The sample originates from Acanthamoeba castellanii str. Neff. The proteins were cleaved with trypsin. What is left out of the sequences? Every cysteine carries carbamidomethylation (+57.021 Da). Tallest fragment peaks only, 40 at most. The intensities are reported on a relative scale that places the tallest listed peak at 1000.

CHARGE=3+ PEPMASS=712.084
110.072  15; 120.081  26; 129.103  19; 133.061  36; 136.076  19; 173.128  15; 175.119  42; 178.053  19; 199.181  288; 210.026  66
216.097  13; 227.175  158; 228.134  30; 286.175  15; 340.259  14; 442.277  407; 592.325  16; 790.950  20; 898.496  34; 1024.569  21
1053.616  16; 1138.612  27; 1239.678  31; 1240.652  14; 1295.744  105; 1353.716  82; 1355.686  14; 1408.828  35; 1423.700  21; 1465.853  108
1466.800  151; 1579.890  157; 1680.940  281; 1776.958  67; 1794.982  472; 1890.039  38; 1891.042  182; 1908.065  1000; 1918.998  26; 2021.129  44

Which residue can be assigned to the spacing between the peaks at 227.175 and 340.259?
The gap equals 113.084 and corresponds to leucine or isoleucine (L/I), which has a residue mass of 113.084.

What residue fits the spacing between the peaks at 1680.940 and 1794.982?
The two peaks differ by 114.042; this matches asparagine (N), residue mass 114.043.

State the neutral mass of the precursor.
Multiplying (m/z − 1.00728) by 3 gives a neutral mass of 2133.230 Da.

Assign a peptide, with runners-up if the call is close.
LILNTNGIIEIINRDPAVR [almost certain]

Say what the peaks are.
{"y1": 175.119, "a2": 199.181, "int. NT": 216.097, "b2": 227.175, "int. LN": 228.134, "b3": 340.259, "y4": 442.277, "y9": 1053.616, "y11": 1295.744, "y12": 1408.828, "y13": 1465.853, "y14": 1579.890, "y15": 1680.940, "y16-H2O": 1776.958, "y16": 1794.982, "y17-H2O": 1890.039, "y17-NH3": 1891.042, "y17": 1908.065}

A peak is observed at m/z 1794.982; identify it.
What appears at m/z 1794.982 is y16, namely the last 16 residues (NTNGIIEIINRDPAVR), charge 1+.